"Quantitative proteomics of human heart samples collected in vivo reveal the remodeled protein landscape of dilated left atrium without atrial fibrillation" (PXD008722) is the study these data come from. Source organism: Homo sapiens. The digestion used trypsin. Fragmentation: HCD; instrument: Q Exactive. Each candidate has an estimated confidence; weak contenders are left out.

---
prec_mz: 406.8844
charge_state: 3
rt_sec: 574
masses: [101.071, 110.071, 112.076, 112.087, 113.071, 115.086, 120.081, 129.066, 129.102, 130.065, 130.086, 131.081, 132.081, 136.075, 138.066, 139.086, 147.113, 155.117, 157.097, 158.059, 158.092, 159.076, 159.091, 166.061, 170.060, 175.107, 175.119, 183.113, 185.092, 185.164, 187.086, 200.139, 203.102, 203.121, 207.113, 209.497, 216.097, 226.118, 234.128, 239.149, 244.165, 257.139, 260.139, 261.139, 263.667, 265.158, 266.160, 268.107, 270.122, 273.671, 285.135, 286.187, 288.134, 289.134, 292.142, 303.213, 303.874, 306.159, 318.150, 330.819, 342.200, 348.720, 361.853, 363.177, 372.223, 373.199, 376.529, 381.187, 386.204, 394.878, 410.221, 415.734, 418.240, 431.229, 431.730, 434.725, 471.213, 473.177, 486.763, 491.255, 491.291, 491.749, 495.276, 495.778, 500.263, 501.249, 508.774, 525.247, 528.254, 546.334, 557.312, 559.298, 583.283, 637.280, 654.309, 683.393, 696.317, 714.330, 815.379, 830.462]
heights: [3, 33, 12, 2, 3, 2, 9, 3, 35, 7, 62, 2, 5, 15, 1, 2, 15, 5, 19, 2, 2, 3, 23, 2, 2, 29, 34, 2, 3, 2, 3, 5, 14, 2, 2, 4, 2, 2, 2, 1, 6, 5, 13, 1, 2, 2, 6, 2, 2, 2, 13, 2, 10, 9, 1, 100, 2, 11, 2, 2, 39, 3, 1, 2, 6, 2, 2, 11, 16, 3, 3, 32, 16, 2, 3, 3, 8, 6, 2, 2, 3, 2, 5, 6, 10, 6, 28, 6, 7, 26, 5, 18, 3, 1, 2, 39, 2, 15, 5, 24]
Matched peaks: 175.119 [y1 +R], 303.213 [y2 +K], 418.240 [y3 +D], 546.334 [y4 +K], 273.671 [y4 2+], 683.393 [y5 +H], 342.200 [y5 2+], 830.462 [y6 +F], 415.734 [y6 2+], 508.774 [y7 2+ +W], 559.298 [y8 2+ +T], 373.199 [y8 3+], 203.102 [b2 +TT], 158.092 [y1-NH3], 286.187 [y2-NH3], 265.158 [y4-NH3 2+], 500.263 [y7-NH3 2+], 185.092 [b2-H2O], 175.107 [a2], 257.139 [internal FH-CO], 260.139 [internal TW-CO], 266.160 [internal HK], 270.122 [internal TW-H2O], 285.135 [internal FH], 288.134 [internal TW], 372.223 [internal KDK], 381.187 [internal HKD], 471.213 [internal WFH], 528.254 [internal FHKD], 110.071 [Imm-H], 112.087 [Imm-R-NH3], 120.081 [Imm-F], 159.091 [Imm-W]
Top candidate: TTWFHKDKR
Conf.: secure, 99%
Formula: C56H83N17O14
Precursor mass error: +0.7 ppm
Matched intensity: 61%
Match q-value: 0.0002
Source protein: Myomesin-3 (MYOM3, Q5VTT5)
Neutral mass: 1217.631 Da
Order not shown by the fragments: none